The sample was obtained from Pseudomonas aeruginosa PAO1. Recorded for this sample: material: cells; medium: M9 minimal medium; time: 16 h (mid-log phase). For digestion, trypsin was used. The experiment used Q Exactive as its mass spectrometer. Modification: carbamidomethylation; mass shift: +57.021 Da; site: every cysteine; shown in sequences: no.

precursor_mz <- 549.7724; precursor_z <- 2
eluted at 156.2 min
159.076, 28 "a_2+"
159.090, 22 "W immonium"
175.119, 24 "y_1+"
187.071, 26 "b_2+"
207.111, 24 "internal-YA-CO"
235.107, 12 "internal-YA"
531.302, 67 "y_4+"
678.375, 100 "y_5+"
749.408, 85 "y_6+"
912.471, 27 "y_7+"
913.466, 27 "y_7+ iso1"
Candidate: GEYAFGWLR (99%)
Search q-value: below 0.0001; Protein match: Peptide chain release factor 2 (prfB, E1JGJ8); Location: 184-192; Protein's organism: Pseudomonas aeruginosa; Neutral mass: 1097.530 Da; Residues whose order the peaks leave open: G1-E2, G6-L8